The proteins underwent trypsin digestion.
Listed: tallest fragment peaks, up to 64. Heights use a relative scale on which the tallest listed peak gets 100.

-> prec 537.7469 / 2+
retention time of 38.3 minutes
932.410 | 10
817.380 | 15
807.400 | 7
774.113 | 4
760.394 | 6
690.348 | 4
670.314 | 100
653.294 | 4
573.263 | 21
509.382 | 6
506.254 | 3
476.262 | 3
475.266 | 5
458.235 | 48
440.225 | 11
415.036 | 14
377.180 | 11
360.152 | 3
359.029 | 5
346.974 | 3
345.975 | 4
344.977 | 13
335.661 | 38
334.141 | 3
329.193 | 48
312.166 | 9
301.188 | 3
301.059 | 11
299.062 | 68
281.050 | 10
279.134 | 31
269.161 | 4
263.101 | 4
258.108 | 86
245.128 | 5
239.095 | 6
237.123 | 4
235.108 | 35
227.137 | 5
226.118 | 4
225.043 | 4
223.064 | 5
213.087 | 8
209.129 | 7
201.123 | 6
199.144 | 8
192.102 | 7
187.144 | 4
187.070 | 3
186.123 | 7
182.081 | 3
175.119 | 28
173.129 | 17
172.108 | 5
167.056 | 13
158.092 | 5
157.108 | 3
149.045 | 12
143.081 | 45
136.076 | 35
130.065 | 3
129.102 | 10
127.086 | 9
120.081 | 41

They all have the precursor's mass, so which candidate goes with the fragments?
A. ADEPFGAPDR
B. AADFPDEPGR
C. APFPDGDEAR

B (AADFPDEPGR).

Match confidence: 99%
Fragment ions: y1 = 175.119; y3 = 329.193; y4 = 458.235; y5 = 573.263; y6 = 670.314; y6++ = 335.661; y7 = 817.380; y8 = 932.410; b2 = 143.081; b3 = 258.108; y1-H2O = 157.108; y1-NH3 = 158.092; y3-NH3 = 312.166; y4-H2O = 440.225; y6-NH3 = 653.294; internal AD = 187.070; internal PD = 213.087; internal DF-CO = 235.108; internal FP = 245.128; internal DF = 263.101; internal ADF = 334.141; imm. F = 120.081